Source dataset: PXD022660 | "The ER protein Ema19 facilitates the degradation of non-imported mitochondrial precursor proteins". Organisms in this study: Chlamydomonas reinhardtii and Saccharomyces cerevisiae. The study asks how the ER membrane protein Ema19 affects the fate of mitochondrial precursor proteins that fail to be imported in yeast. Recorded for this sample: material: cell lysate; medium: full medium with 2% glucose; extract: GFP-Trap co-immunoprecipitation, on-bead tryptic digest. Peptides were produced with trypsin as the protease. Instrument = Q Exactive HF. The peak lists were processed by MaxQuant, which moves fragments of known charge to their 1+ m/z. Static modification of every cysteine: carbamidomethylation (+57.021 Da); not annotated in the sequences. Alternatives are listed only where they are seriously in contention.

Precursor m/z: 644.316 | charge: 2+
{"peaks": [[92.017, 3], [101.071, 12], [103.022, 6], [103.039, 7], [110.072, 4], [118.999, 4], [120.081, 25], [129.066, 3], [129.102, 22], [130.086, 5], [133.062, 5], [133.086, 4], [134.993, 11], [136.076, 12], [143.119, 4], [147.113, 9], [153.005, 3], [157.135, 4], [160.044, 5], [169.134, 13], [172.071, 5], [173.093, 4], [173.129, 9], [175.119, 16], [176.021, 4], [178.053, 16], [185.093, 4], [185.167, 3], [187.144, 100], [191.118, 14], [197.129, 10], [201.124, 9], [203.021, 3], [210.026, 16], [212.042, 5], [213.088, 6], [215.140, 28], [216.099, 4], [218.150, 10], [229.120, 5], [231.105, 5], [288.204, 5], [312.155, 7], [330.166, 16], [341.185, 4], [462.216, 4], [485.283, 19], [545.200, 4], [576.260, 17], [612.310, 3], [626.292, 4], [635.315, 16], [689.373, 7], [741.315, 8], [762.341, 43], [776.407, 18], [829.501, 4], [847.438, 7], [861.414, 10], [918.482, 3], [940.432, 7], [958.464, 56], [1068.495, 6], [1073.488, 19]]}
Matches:
#1 TLDPVWNEDAK (prob. 99%)
Modified residues: none | Calculated mass: 1286.6143 Da | Backbone bonds with an ion: 8 of 10 | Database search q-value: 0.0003 | Protein match: Tricalbin-3 (TCB3, Q03640) | Position in protein: 1177-1187 | Observed mass: 1286.617 Da | Residues whose order the peaks leave open: T1-L2, E8-D9
Interpreted peaks: y1 (147.113), y2 (218.150), y4 (462.216), y5 (576.260), y6 (762.341), y7 (861.414), y8 (958.464), y9 (1073.488), b2 (215.140), b3 (330.166), y1-18 (129.102), y1-17 (130.086), y2-17 (201.124), b2-18 (197.129), b3-18 (312.155), a2 (187.144), parent-18^2 (635.315), int DP-28 (185.093), int DP (213.088), int LD (229.120), int WNED (545.200), int PVWNE (626.292)